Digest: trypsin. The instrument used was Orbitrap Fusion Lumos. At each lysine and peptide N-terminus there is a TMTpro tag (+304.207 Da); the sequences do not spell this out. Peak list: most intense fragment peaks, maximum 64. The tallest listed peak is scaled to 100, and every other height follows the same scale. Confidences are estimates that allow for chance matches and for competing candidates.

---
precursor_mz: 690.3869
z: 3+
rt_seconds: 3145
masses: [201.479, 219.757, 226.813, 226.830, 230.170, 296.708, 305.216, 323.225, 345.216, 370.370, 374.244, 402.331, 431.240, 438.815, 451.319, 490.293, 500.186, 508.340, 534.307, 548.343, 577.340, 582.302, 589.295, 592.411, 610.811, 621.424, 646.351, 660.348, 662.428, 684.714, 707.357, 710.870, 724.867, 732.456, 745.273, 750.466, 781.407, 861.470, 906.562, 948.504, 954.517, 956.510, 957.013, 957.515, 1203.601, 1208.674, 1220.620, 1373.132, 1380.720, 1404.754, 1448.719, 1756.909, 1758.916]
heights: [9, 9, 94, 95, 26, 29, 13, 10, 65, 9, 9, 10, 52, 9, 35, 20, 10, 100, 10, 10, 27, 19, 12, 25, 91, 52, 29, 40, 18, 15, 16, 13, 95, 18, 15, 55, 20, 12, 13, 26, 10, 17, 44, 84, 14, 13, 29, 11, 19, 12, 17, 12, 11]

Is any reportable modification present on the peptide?
Yes. To be listed: deamidation on N3.

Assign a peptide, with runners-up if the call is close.
LRN(deam)GDTSNGVELGK (confidence 98%)

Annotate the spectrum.
305.216 = intact tag | 345.216 = b3^2 | 431.240 = b5^2 | 451.319 = y1 | 508.340 = y2 | 582.302 = b8^2 | 610.811 = b9^2 | 621.424 = y3 | 660.348 = b10^2 | 684.714 = precursor-NH3^3 | 724.867 = b11^2 | 732.456 = y4-H2O | 750.466 = y4 | 781.407 = b12^2 | 861.470 = b5 | 906.562 = y6 | 1208.674 = y9 | 1220.620 = b9 | 1380.720 = y11 | 1448.719 = b11